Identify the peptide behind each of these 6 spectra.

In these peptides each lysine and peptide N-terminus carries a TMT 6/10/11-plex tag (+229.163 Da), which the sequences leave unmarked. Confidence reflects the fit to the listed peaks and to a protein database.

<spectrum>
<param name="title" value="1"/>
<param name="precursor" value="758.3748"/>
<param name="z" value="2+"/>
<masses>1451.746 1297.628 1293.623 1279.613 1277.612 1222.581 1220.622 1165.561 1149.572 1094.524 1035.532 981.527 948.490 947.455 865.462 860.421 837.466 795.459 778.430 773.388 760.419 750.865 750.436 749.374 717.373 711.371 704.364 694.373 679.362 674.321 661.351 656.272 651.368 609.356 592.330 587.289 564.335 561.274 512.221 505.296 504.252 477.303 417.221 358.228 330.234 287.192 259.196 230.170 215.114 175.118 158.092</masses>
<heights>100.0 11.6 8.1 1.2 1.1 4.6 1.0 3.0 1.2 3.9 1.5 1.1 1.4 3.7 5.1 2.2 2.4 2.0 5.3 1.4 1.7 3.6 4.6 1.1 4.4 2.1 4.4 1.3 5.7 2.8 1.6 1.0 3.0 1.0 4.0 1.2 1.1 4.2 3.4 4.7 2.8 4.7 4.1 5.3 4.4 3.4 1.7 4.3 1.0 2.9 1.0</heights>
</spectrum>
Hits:
* GAFSSVSM[Oxidation]SGGAGR - 99%
Assignments:
b(5): 679.362
b(6): 778.430
b(2): 358.228
b(7): 865.462
a(3): 477.303
b(3): 505.296
a(6): 750.436
a(2): 330.234
intact tag: 230.170
y(5): 417.221
b(4): 592.330
y(12)-64: 1094.524
y(11)-64: 947.455
b(1): 287.192
y(13)-64: 1165.561
a(5): 651.368
y(1): 175.118
y(6): 504.252
y(8)-64: 674.321
a(7): 837.466
y(10)-64: 860.421
b(6)-18: 760.419
a(1): 259.196
b(5)-18: 661.351
b(9)-64: 1035.532
y(9)-64: 773.388
b(11)-64: 1149.572
y(7)-64: 587.289
precursor-18(2+): 749.374
a(4): 564.335
y(1)-17: 158.092
y(2)-17: 215.114

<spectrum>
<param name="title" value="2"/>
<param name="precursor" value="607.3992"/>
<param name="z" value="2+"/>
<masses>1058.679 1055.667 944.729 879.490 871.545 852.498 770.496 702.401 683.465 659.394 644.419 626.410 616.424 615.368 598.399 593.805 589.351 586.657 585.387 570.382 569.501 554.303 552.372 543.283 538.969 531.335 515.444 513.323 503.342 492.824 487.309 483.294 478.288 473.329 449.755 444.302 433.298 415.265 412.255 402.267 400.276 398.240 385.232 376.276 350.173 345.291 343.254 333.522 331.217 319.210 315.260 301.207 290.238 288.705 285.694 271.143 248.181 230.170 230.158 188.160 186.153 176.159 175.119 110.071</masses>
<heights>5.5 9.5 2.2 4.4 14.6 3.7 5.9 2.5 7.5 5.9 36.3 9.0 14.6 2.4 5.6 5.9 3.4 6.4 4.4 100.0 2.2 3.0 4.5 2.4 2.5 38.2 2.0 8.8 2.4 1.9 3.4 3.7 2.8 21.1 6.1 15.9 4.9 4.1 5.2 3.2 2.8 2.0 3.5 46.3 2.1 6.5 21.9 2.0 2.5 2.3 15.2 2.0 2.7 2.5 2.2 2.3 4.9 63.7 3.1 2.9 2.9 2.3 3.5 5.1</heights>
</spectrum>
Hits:
* LTSLPPK - 99%
Assignments:
y(3): 570.382
intact tag: 230.170
y(1): 376.276
b(3): 531.335
b(4): 644.419
b(1): 343.254
y(2): 473.329
b(2): 444.302
a(1): 315.260
a(4): 616.424
y(6): 871.545
b(4)-18: 626.410
b(3)-18: 513.323
y(4): 683.465
y(5): 770.496
precursor-18(2+): 598.399
y(3)-18: 552.372
a(3): 503.342

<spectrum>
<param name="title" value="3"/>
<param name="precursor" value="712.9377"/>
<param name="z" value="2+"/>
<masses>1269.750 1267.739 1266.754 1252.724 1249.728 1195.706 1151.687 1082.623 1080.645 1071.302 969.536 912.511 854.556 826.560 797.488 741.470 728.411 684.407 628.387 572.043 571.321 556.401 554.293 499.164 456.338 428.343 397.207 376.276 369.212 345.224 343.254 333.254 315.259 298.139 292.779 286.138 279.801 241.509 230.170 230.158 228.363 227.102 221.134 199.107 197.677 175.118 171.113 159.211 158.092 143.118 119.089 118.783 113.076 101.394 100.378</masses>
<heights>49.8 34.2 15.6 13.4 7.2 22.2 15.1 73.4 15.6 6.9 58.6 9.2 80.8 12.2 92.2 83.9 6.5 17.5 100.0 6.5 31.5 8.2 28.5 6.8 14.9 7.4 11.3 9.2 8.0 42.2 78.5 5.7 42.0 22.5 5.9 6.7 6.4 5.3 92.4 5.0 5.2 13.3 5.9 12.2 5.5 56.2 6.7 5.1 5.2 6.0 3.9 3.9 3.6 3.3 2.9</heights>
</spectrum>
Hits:
* LLGDLLPEAVR - 99%
Assignments:
b(4): 628.387
intact tag: 230.170
y(7): 797.488
b(5): 741.470
b(6): 854.556
b(1): 343.254
y(10): 1082.623
y(9): 969.536
y(1): 175.118
y(3): 345.224
a(1): 315.259
y(5): 571.321
y(5)-17: 554.293
int. PEA: 298.139
y(6): 684.407
b(8): 1080.645
b(9): 1151.687
b(2): 456.338
int. PE: 227.102
int. PE-28: 199.107
a(6): 826.560
int. PEAV: 397.207
y(8): 912.511
a(2): 428.343
int. LG: 171.113
int. LGD: 286.138
int. LG-28: 143.118
y(1)-17: 158.092

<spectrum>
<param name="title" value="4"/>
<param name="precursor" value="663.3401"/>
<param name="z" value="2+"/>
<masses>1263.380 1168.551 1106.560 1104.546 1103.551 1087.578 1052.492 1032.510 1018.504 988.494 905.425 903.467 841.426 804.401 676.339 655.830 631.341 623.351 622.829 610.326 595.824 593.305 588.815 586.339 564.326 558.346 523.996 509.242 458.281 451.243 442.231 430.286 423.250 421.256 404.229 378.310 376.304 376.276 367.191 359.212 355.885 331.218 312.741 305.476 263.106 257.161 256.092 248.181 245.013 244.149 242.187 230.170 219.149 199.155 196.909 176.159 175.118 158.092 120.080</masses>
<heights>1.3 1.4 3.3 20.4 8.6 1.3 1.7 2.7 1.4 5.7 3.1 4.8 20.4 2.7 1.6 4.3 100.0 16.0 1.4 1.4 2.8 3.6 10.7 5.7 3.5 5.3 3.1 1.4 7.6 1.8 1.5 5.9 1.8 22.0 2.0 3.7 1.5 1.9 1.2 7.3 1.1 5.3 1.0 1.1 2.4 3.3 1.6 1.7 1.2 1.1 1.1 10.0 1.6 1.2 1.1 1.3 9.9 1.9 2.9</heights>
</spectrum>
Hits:
* EVQM[Oxidation]GDFVR - 99%
Assignments:
precursor-64(2+): 631.341
y(3): 421.256
b(6)-64: 841.426
intact tag: 230.170
y(1): 175.118
b(2): 458.281
b(1): 359.212
a(2): 430.286
b(3): 586.339
b(7)-64: 988.494
a(1): 331.218
a(3): 558.346
y(8)-64: 903.467
y(5): 593.305
y(2)-17: 257.161
b(6): 905.425
imm(F): 120.080
y(7)-64: 804.401
y(3)-17: 404.229
y(1)-17: 158.092
b(7): 1052.492
y(6)-64: 676.339

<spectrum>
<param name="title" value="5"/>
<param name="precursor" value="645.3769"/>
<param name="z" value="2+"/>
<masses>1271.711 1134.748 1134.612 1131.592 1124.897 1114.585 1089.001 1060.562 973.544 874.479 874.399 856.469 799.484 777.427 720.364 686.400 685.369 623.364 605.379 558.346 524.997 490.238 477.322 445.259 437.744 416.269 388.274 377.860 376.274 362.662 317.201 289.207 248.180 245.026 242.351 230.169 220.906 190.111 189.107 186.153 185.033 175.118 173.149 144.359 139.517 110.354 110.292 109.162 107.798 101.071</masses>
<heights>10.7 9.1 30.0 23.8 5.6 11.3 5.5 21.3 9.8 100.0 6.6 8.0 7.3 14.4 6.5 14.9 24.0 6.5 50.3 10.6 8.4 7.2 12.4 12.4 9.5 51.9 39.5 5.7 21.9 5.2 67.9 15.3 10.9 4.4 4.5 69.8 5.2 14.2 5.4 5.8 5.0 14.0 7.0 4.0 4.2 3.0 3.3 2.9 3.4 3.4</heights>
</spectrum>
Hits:
* SVPGDGATK - 99%
Assignments:
y(7): 874.479
intact tag: 230.169
b(1): 317.201
b(2): 416.269
y(4): 605.379
a(2): 388.274
b(5): 685.369
y(1): 376.274
a(1): 289.207
y(6): 777.427
y(2): 477.322
y(8): 973.544
y(7)(2+): 437.744
y(7)-18: 856.469

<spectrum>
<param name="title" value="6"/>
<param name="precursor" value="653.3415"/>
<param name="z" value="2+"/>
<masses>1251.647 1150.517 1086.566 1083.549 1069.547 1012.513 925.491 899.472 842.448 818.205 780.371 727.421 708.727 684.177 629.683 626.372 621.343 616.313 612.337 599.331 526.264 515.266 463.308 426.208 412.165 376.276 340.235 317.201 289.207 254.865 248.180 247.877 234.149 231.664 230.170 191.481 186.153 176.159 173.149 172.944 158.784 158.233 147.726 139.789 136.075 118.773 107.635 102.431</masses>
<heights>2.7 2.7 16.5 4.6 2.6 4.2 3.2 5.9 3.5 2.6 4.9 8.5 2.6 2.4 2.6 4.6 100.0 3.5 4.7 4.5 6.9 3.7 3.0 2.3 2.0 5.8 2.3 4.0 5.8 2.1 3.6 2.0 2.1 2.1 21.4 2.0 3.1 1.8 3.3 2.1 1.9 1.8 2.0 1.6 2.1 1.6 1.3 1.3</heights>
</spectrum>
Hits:
* SM[Oxidation]DTYSK - 90%
Assignments:
precursor-64(2+): 621.343
intact tag: 230.170
y(4): 727.421
y(1): 376.276
a(1): 289.207
y(3): 626.372
b(1): 317.201
b(3)-64: 515.266
b(4)-64: 616.313
y(5): 842.448
y(2): 463.308
imm(Y): 136.075

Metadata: The sample material stems from Canis lupus familiaris. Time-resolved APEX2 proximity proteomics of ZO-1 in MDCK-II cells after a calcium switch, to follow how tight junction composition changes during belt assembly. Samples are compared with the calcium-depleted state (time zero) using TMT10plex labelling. Digestion protease: trypsin. The experiment used Orbitrap Fusion Lumos as its mass spectrometer.